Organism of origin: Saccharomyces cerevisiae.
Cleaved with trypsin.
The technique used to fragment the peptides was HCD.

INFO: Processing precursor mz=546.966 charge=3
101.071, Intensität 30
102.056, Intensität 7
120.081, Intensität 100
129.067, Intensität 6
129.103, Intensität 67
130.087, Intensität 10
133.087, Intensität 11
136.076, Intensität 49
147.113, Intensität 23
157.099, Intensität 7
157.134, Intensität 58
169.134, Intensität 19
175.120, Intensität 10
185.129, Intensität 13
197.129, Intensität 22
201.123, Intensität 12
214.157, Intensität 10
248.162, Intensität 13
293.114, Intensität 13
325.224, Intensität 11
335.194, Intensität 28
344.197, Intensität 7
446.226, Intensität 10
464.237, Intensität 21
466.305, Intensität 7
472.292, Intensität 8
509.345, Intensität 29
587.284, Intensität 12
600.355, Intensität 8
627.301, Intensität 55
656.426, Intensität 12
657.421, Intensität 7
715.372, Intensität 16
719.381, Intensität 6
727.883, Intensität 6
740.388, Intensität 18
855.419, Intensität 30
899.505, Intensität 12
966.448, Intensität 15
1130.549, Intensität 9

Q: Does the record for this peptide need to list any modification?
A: No.

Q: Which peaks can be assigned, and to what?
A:
imm(Q): 101.071
imm(E): 102.056
imm(F): 120.081
y1-H2O: 129.103
y1-NH3: 130.087
imm(Y): 136.076
y1: 147.113
a2: 157.134
b2: 185.129
b4-NH3 2+: 197.129
y2: 248.162
int. YE: 293.114
int. KPV: 325.224
y3: 335.194
int. PVF: 344.197
y4-H2O: 446.226
y4: 464.237
int. KPVF: 472.292
b5: 509.345
int. PVFQD: 587.284
y5: 627.301
y12-NH3 2+: 719.381
y12 2+: 727.883
y6: 740.388
y7: 855.419
b8: 899.505
y8-NH3: 966.448
y9: 1130.549

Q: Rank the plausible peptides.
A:
  ALKPVFQDLYESTK (99%)

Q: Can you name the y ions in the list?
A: y1, y2, y3, y4, y5, y6, y7, y9 and y12.

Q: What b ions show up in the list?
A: b2, b5 and b8.

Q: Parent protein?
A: Ketol-acid reductoisomerase, mitochondrial (ILV5, P06168), residues 334 to 347.